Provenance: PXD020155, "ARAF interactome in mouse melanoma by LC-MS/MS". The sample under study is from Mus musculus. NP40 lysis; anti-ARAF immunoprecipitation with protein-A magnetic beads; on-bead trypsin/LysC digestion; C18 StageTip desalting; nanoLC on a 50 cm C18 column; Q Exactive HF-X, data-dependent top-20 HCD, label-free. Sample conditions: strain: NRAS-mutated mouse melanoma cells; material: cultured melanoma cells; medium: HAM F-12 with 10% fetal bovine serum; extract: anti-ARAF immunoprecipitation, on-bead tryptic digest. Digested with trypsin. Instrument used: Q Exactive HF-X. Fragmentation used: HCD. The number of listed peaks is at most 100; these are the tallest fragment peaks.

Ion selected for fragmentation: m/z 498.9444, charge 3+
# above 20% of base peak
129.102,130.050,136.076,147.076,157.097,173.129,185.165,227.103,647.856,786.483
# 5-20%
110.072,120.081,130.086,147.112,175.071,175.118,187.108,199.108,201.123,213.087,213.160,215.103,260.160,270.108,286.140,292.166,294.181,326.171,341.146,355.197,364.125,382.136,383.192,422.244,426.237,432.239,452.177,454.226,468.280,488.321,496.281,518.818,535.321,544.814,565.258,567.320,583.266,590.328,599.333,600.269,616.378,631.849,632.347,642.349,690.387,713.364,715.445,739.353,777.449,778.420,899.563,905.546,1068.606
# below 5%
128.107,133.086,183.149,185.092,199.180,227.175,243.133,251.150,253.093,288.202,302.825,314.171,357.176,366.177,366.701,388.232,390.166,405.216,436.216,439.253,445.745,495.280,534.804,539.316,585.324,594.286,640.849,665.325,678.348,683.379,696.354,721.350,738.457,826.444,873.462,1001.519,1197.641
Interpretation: SLPEYKELLQFK
Confidence: high, 99%
Other possibilities: -
Mods: none
Calculated monoisotopic mass: 1493.8130 Da
Error: -1.1 ppm
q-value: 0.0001
From protein: ZZ-type zinc finger-containing protein 3 (Zzz3, Q6KAQ7)
Protein positions: 795-806
Taxon: Mus musculus
Neutral mass: 1493.811 Da
Order not fixed by the main ion series: S1-L2, E7-L8
Labelled peaks:
- 147.112: y1
- 294.181: y2
- 422.244: y3
- 535.321: y4
- 777.449: y6
- 905.546: y7
- 1068.606: y8
- 534.804: y8^2
- 1197.641: y9
- 599.333: y9^2
- 647.856: y10^2
- 432.239: y10^3
- 201.123: b2
- 129.102: y1-H2O
- 130.086: y1-NH3
- 405.216: y3-NH3
- 590.328: y9-H2O^2
- 173.129: a2
- 390.166: internal PEY
- 120.081: F immonium
- 136.076: Y immonium
Likely also present: GVEAGPDLLQ/2 at m/z 499.76, with y1 147.076, b2 157.097, y2 260.160, b3 286.140, b4 357.176, y5 585.324, y6 642.349